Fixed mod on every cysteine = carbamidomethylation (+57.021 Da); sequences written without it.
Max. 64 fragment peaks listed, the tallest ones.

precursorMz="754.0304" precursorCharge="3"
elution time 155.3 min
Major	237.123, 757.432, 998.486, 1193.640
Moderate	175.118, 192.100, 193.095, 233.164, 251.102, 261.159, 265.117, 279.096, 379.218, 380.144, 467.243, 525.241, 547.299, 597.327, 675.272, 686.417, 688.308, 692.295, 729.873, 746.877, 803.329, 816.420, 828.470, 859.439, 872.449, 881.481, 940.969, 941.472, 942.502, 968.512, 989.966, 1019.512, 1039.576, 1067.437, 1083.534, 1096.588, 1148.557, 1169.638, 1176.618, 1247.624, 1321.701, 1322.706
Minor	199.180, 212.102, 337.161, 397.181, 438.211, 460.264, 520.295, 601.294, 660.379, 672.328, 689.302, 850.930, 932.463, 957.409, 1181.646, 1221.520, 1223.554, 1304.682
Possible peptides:
1) TYDYSTAHQPGPNAPLSWVR: confident
Formula: C102H146N28O31
Precursor error: -0.7 ppm
Backbone bonds with an ion: 15 of 19
Protein's organism: Homo sapiens
Neutral mass: 2259.069 Da
Peak identities:
237.123	a2
1193.640	y11
757.432	y6
998.486	y18²⁺
380.144	b3
265.117	b2
828.470	y7
941.472	y17²⁺ M+1
1039.576	y9
859.439	y16²⁺
547.299	y4
1322.706	y12 M+1
1321.701	y12
597.327	y11²⁺
940.969	y17²⁺
1067.437	b9
379.218	y6²⁺
729.873	y13²⁺
989.966	y18-NH3²⁺
1096.588	y10
279.096	int YD
942.502	y8
1176.618	y11-NH3
251.102	int YS
175.118	y1
660.379	y5
397.181	int STAH
1221.520	b11
337.161	int AHQ
850.930	y16-NH3²⁺
212.102	int PN
1304.682	y12-NH3
438.211	int TAHQ
932.463	y17-NH3²⁺
460.264	y3

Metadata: This sample is of Homo sapiens origin. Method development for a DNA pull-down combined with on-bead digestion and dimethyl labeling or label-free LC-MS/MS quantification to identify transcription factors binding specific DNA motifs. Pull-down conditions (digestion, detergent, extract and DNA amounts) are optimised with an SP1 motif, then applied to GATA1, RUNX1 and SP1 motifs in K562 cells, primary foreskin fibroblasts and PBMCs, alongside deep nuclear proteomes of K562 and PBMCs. Fragmented by HCD.